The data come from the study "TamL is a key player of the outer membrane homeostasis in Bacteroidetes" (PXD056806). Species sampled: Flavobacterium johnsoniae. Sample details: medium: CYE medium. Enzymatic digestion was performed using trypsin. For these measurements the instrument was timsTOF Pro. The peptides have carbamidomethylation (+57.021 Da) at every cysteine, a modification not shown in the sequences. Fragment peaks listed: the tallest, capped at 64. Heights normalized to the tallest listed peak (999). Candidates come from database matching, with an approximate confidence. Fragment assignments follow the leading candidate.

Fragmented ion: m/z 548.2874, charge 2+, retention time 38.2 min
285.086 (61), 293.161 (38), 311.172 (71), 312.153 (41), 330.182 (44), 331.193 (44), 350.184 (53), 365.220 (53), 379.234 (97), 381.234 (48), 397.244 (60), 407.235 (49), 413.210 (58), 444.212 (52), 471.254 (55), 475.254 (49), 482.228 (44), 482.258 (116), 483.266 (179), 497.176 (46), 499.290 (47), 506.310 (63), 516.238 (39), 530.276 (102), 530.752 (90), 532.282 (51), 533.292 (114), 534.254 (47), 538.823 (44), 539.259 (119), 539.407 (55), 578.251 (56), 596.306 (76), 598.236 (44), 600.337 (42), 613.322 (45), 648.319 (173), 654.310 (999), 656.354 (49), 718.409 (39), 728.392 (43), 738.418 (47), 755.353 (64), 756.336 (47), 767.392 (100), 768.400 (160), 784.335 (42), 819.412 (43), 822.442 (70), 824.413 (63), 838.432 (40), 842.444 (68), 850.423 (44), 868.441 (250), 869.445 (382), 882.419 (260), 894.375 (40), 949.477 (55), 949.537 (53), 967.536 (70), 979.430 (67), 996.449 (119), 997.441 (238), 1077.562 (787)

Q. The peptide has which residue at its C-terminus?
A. Lysine, i.e. K.

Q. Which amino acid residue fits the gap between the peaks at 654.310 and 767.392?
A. Gap of 113.082 observed, consistent with residue mass 113.084 for leucine or isoleucine (L/I).

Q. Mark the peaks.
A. 482.26 y(4), 654.31 y(6), 767.39 y(7), 868.44 y(8), 499.29 b(5), 949.48 b(9), 850.42 y(8)-H2O, 475.25 y(9)-H2O++, 311.17 b(3)-H2O, 312.15 b(3)-NH3, 596.31 b(6)-H2O

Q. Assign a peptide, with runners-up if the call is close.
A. QVTIGDSTFK (prob. 0.99)

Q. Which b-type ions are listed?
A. b5 and b9.